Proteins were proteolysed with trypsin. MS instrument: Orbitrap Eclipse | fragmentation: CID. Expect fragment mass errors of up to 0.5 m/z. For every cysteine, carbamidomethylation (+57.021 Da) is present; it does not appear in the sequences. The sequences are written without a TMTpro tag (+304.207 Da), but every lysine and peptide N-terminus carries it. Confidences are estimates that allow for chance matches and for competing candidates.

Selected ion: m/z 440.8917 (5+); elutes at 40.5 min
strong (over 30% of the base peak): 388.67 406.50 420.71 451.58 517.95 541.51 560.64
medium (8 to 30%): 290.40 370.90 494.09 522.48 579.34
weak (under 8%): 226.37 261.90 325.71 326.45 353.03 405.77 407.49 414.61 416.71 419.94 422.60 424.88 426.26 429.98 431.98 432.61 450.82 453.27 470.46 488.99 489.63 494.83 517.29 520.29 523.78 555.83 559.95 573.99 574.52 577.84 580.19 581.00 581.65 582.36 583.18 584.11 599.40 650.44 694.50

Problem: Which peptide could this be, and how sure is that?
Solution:
1) AKKPAAAAGAK 0.95

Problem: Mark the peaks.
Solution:
560.64,b9^3+
517.95,b7^3+
541.51,b8^3+
451.58,y1
494.09,b6^3+
579.34,y3
290.40,y3^2+
522.48,y2
261.90,y2^2+
580.19,y3 M+1
432.61,y7^2+

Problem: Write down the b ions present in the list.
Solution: b6, b7, b8 and b9.

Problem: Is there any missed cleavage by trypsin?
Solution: missed=1; after K2.